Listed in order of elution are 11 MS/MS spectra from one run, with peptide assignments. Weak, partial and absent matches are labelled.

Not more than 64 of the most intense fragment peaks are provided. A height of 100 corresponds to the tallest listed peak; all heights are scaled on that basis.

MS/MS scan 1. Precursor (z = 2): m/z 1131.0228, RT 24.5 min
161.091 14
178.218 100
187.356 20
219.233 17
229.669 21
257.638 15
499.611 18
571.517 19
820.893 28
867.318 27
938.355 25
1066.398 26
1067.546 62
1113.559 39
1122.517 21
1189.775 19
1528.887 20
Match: [Gln->pyro-Glu]-QEHSGSEEAQKPNLEGSVSHK
Conf.: about even, 60%
Close rivals: other (about even, 40%)
Fragment assignments: 867.318: b8; 938.355: b9; 1066.398: b10; 1067.546: y10; 1122.517: precursor-NH3++

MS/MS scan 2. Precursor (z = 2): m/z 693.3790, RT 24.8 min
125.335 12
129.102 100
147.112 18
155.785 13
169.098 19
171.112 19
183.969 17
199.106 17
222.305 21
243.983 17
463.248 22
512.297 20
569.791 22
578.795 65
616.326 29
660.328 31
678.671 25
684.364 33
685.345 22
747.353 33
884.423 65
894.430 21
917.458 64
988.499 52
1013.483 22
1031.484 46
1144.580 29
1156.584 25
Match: KIIFHSGPTNSGK
Conf.: almost certain, 99%
Modified residues: none; Formula: C62H100N18O18; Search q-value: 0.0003; Taxon: Homo sapiens; Stretches of unproven order: K1-I2, G7-G12
Fragment assignments: 129.102: y1-H2O; 147.112: y1; 660.328: y7; 684.364: precursor-H2O++; 747.353: y8; 884.423: y9; 1013.483: y10-H2O; 1031.484: y10; 1144.580: y11

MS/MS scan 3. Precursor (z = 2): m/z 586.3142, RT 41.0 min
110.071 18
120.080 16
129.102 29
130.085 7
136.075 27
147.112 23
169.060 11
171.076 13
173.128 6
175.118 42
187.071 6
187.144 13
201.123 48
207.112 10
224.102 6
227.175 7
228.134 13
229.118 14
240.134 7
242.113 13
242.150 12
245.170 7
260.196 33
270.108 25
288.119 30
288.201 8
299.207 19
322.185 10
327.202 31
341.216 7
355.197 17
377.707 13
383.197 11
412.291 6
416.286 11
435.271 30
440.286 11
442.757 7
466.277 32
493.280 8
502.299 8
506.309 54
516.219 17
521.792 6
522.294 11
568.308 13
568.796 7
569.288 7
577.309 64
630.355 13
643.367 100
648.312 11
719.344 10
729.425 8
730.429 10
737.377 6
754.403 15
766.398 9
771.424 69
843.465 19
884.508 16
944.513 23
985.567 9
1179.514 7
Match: EGTLQHAFLR
Conf.: almost certain, 99%
Modified residues: none; Formula: C52H82N16O15; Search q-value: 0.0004; Taxon: Homo sapiens; Stretches of unproven order: none
Fragment assignments: 110.071: H immonium; 120.080: F immonium; 169.060: b2-H2O; 175.118: y1; 187.071: b2; 242.150: LQ internal; 270.108: b3-H2O; 288.119: b3; 288.201: y2; 322.185: y5++; 377.707: y6-NH3++; 435.271: y3; 442.757: y7++; 493.280: y8++; 506.309: y4; 521.792: y9++; 577.309: precursor-H2O++; 643.367: y5; 648.312: b6-H2O; 719.344: b7-H2O; 754.403: y6-NH3; 771.424: y6; 884.508: y7

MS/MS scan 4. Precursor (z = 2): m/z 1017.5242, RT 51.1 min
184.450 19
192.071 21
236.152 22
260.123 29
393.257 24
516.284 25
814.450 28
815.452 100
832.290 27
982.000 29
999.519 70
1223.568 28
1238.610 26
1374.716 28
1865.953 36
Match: APPDGMSGPRPVVLSGPSGAGK
Conf.: about even, 60%
Close rivals: other (about even, 40%)
Fragment assignments: 516.284: y6; 982.000: y21++; 1374.716: b14; 1865.953: y20

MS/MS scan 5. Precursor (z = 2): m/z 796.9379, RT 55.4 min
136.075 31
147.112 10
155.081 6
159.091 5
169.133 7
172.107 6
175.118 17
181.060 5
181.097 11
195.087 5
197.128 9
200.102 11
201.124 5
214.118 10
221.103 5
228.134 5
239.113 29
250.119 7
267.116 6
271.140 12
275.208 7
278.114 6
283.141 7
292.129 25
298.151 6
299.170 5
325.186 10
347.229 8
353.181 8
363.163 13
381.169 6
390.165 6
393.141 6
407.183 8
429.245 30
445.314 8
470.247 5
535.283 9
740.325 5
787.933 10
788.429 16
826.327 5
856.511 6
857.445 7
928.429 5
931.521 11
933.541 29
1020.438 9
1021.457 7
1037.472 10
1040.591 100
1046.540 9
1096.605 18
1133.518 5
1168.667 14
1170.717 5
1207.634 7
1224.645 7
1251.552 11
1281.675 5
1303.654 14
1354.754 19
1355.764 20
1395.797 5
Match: HTWKPSPLIVMQR
Conf.: highly likely, 90%
Modified residues: none; Formula: C73H117N21O17S; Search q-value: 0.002; Taxon: Homo sapiens; Stretches of unproven order: H1-T2, P5-S6, P7-Q12
Fragment assignments: 159.091: W immonium; 175.118: y1; 221.103: b2-H2O; 239.113: b2; 407.183: b3-H2O; 535.283: b4-H2O; 787.933: precursor-H2O++; 788.429: precursor-NH3++; 856.511: y7; 1040.591: y9; 1168.667: y10; 1354.754: y11; 1355.764: y11 M+1
Further peaks fit a co-eluting peptide: YQAWDASQGQLVTK [z=2] - 147.112: y1; 292.129: b2; 347.229: y3; 363.163: b3; 931.521: y9; 1046.540: y10; 1303.654: y12

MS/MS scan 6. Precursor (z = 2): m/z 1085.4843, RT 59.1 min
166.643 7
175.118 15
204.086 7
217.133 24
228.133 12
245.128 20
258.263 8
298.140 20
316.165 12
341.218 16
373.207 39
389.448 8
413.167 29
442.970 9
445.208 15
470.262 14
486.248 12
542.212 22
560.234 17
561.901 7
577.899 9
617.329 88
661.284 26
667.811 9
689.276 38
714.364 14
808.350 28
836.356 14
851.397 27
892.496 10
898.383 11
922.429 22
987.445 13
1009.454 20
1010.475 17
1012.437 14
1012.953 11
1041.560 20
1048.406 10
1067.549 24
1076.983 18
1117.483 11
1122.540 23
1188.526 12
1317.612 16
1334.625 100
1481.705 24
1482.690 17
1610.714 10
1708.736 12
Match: FPAEDEFPDLSAHNNHMAK
Conf.: almost certain, 99%
Modified residues: none; Formula: C95H136N26O31S; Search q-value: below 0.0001; Taxon: Homo sapiens; Stretches of unproven order: F1-P2, P8-D9, H13-N15, H16-A18
Fragment assignments: 217.133: a2; 245.128: b2; 298.140: PAE internal; 316.165: b3; 413.167: PAED internal; 445.208: b4; 486.248: y4; 542.212: PAEDE internal; 560.234: b5; 661.284: a6; 667.811: y12++; 689.276: b6; 808.350: a7; 836.356: b7; 851.397: y7; 922.429: y8; 1009.454: y9; 1012.437: b18++; 1048.406: b9; 1076.983: precursor-NH3++; 1122.540: y10; 1317.612: y12-NH3; 1334.625: y12; 1481.705: y13; 1610.714: y14; 1708.736: y15-NH3

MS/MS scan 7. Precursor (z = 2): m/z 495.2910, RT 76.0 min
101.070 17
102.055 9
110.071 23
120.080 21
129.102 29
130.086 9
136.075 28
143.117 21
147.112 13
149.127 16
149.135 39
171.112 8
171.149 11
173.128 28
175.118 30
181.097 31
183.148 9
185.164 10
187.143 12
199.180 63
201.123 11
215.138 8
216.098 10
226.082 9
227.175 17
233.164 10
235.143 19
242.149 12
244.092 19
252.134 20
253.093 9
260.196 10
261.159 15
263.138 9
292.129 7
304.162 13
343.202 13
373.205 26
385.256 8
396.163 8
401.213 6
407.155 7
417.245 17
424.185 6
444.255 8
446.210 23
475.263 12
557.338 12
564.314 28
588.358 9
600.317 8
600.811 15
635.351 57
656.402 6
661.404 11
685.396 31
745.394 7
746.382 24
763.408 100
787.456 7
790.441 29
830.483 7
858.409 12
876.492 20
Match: LLQAFLER
Conf.: almost certain, 99%
Modified residues: none; Formula: C46H76N12O12; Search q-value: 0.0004; Taxon: Homo sapiens; Stretches of unproven order: none
Fragment assignments: 101.070: Q immonium; 102.055: E immonium; 120.080: F immonium; 175.118: y1; 199.180: a2; 227.175: b2; 304.162: y2; 373.205: y6-H2O++; 417.245: y3; 564.314: y4; 635.351: y5; 745.394: y6-H2O; 746.382: y6-NH3; 763.408: y6; 876.492: y7

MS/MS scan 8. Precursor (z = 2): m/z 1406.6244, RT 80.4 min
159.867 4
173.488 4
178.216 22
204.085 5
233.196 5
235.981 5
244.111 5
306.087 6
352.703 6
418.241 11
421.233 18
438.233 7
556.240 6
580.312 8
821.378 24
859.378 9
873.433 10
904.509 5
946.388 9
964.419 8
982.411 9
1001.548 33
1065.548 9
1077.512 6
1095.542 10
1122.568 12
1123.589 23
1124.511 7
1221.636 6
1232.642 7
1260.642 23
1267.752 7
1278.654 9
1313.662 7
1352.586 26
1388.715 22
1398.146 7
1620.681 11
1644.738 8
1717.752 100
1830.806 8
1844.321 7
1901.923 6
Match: GWFTSGSSTALPGPNPSTMDSGSGDKDR
Conf.: highly likely, 90%
Modified residues: none; Formula: C117H178N34O45S; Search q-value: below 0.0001; Taxon: Homo sapiens; Stretches of unproven order: G1-W2, F3-A10, G13-N15, P16-S17, T18-D20, S21-D25, K26-R28
Fragment assignments: 244.111: b2; 418.241: y3; 821.378: y8; 859.378: y17++; 964.419: b10-H2O; 982.411: b10; 1077.512: b11-H2O; 1352.586: y13; 1620.681: y16; 1644.738: b17; 1717.752: y17; 1830.806: y18

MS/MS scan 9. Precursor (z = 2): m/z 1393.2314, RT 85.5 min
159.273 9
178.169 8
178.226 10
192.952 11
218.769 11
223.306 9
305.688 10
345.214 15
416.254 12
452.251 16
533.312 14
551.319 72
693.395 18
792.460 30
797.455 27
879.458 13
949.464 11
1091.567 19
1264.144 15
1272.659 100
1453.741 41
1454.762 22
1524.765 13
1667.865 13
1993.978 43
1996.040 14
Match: AAVPPGTVVPTEAAAPTEVTEGPGVAAPTK
Conf.: highly likely, 90%
Modified residues: none; Formula: C123H201N31O42; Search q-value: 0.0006; Taxon: Homo sapiens; Stretches of unproven order: A1-V3, P4-V8, P10-A14, P16-E21, G22-A26, P28-K30
Fragment assignments: 345.214: y3; 416.254: y4; 452.251: PPGTV internal; 551.319: PPGTVV internal; 693.395: b8; 792.460: b9; 797.455: y9; 1264.144: y27-NH3++; 1272.659: y27++; 1453.741: y15; 1524.765: y16; 1993.978: y21

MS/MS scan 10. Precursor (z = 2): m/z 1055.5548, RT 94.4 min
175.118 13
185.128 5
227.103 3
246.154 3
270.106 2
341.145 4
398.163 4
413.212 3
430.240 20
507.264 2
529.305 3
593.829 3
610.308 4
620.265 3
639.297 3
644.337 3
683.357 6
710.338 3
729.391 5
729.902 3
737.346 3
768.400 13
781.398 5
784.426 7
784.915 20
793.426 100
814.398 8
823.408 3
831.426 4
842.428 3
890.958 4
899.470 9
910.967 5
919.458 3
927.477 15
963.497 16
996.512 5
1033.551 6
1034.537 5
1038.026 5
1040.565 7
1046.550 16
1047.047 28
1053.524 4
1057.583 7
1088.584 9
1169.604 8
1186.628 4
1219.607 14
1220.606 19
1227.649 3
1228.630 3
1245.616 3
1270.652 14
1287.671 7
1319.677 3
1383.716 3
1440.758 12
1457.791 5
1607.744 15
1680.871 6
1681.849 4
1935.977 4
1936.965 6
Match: ALAGPDQGITEILMNRPSAR
Conf.: almost certain, 99%
Modified residues: none; Formula: C89H152N28O29S; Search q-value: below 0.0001; Taxon: Homo sapiens; Stretches of unproven order: A1-L2, A3-G4, P5-D6, M14-R16, P17-S18
Fragment assignments: 175.118: y1; 185.128: b2; 246.154: y2; 270.106: GPD internal; 341.145: PDQ internal; 398.163: GPDQ internal; 413.212: y4-NH3; 430.240: y4; 507.264: b6-H2O; 593.829: y10++; 644.337: y11++; 683.357: y6-NH3; 710.338: b8; 729.391: y13++; 784.426: y14-H2O++; 784.915: y14-NH3++; 793.426: y14++; 814.398: y7-NH3; 831.426: y7; 842.428: y15-NH3++; 890.958: y16-NH3++; 899.470: y16++; 919.458: y17-NH3++; 927.477: y8-NH3; 963.497: y18++; 1040.565: y9-NH3; 1046.550: precursor-H2O++; 1047.047: precursor-NH3++; 1053.524: b11; 1057.583: y9; 1169.604: y10-NH3; 1186.628: y10; 1270.652: y11-NH3; 1287.671: y11; 1383.716: y12-NH3; 1440.758: y13-NH3; 1457.791: y13; 1680.871: b16; 1935.977: b19; 1936.965: b19 M+1

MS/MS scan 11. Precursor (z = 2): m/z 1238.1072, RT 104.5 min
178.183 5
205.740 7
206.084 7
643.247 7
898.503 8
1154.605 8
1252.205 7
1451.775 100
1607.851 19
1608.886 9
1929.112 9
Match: MAEYTNSAGVPSLNAALMHTLQR
Conf.: about even, 60%
Close rivals: other (about even, 40%)
Fragment assignments: 898.503: y7; 1154.605: y10; 1451.775: y13; 1607.851: y15

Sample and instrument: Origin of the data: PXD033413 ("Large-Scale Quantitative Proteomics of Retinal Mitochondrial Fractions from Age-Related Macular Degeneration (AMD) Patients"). Material from Homo sapiens was analysed. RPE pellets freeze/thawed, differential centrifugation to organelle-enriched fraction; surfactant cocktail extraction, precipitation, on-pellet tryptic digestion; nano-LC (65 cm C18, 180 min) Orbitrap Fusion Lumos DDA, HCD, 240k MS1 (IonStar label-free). The sample: material: retinal pigment epithelium, organelle-enriched fraction; clinical group: no AMD (Minnesota Grading System stage 1). Enzyme: trypsin. Which instrument? Orbitrap Fusion Lumos.